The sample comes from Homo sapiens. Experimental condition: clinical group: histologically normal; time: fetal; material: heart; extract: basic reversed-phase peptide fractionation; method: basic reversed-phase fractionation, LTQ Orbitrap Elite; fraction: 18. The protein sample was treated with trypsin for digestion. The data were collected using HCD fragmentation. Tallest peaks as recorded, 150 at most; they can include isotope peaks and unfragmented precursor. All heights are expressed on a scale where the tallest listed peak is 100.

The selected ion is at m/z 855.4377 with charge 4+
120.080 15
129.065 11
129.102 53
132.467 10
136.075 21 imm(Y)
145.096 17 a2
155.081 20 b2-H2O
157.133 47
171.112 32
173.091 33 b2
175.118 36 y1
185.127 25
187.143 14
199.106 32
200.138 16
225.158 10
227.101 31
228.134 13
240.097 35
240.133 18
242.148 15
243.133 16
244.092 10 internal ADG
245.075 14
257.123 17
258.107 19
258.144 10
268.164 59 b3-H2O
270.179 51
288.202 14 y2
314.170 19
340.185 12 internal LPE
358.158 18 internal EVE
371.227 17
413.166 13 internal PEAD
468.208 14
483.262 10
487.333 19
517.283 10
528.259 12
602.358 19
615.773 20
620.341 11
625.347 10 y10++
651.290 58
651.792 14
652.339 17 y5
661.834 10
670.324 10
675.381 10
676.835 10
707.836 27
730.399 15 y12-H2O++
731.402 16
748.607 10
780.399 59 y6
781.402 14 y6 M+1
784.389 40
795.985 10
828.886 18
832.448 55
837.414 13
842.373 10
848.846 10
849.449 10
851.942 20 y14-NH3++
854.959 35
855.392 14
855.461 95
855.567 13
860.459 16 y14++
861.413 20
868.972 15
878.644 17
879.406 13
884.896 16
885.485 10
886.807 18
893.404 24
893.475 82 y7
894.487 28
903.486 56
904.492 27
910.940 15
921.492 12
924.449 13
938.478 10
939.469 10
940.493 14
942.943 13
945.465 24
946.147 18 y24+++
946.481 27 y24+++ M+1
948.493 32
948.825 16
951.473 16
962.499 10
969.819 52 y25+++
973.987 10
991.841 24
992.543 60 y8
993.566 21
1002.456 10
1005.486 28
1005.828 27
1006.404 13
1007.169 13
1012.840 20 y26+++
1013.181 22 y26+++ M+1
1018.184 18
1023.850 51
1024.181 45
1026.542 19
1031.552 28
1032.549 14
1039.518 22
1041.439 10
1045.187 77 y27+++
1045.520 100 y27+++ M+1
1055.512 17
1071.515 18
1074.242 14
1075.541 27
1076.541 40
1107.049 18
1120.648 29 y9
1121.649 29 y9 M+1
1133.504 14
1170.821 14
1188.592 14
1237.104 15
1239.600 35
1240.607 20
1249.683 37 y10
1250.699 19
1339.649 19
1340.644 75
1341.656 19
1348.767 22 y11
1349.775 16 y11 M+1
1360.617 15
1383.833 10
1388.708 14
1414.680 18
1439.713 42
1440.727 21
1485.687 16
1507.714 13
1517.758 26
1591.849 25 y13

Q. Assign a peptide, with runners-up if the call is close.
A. ATLPEADGERQSIM[Oxidation]AIQNEVEKVIQSYNIR 99%